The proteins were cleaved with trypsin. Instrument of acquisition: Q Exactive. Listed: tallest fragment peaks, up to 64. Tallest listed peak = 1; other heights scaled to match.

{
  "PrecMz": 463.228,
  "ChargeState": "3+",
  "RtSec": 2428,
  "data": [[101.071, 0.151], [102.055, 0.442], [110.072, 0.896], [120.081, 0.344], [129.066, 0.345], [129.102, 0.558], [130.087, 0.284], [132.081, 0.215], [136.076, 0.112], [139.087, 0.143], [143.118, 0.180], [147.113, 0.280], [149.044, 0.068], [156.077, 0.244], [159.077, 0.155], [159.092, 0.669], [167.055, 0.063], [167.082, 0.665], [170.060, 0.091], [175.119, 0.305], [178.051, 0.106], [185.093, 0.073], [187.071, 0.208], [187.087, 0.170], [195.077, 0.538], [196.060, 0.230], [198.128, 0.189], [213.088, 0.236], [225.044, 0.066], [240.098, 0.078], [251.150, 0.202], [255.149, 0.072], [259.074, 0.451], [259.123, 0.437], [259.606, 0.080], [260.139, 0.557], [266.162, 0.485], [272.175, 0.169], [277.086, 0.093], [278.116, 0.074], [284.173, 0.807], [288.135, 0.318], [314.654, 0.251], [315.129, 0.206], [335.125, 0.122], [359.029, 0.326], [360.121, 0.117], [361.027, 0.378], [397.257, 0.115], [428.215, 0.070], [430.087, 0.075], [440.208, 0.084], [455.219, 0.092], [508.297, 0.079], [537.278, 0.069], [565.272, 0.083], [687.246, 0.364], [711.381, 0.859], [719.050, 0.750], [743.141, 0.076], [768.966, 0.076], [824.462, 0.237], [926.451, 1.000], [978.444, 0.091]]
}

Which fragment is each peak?
147.11 = y(1) +K, 284.17 = y(2) +H, 397.26 = y(3) +I, 711.38 = y(6) +GEQ, 824.46 = y(7) +L, 277.09 = b(2) +EM(ox), 129.10 = y(1)-H2O, 130.09 = y(1)-NH3, 266.16 = y(2)-H2O, 213.09 = b(2)-CH4SO, 259.07 = b(2)-H2O, 360.12 = b(3)-H2O, 102.06 = a(1), 315.13 = internal GEQ, 428.22 = internal LGEQ, 101.07 = imm. Q, 110.07 = imm. H, 159.09 = imm. W

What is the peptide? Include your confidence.
EM(ox)TWLGEQIHK (secure, 99%)

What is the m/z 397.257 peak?
The signal at m/z 397.257 corresponds to y(3), namely the last 3 residues (IHK), charge 1+.

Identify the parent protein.
Alpha/beta fold hydrolase (FUT82_12860, A0A0B7GWZ7, Treponema phagedenis), residues 38 to 48.

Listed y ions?
y1, y2, y3, y6 and y7.